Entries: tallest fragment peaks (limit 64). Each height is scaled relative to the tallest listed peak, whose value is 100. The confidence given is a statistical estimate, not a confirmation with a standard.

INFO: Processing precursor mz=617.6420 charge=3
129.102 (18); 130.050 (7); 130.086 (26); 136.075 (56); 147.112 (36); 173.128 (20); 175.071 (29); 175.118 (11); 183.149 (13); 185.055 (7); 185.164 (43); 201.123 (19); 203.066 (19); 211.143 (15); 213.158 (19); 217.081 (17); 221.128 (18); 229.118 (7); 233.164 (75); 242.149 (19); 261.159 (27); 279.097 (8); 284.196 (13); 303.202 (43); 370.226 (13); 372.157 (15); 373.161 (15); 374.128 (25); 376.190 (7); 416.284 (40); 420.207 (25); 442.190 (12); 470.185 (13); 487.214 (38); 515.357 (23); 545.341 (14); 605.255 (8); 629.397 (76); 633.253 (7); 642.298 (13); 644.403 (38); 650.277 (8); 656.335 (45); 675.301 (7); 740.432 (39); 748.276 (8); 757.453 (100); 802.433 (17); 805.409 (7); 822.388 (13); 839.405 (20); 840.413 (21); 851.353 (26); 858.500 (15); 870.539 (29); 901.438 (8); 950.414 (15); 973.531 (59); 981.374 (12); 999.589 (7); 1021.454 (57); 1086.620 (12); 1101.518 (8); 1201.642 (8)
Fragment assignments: 147.112 -> y1, 303.202 -> y3, 416.284 -> y4, 515.357 -> y5, 629.397 -> y6, 757.453 -> y7, 870.539 -> y8, 999.589 -> y9, 1086.620 -> y10, 1201.642 -> y11, 203.066 -> b2, 374.128 -> b4, 487.214 -> b5, 650.277 -> b6, 981.374 -> b9, 129.102 -> y1-H2O, 130.086 -> y1-NH3, 740.432 -> y7-NH3, 185.055 -> b2-H2O, 470.185 -> b5-NH3, 633.253 -> b6-NH3, 748.276 -> b7-NH3, 175.071 -> a2, 185.164 -> internal VL-CO, 213.158 -> internal VL, 217.081 -> internal SE, 242.149 -> internal IQ, 279.097 -> internal YD, 136.075 -> imm(Y)
Leading candidate: DSGNLYDSEIQNVLGVK, probability 0.99
Modifications: none; Formula: C79H127N21O30; Calculated mass: 1849.9058 Da; Precursor error: -0.9 ppm; Backbone bonds with an ion: 13 of 16; Taxon: Homo sapiens; Measured neutral mass: 1849.904 Da; Stretches of unproven order: D1-S2, G3-N4, G15-V16

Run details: The sample was obtained from Homo sapiens. Sample details: strain: K562; treatment: none (nuclear proteome); extract: nuclear extract, FASP digest; method: label-free, SAX fractionation; fraction: SAX pH 3. Proteolysis: trypsin. The fragments were produced by HCD.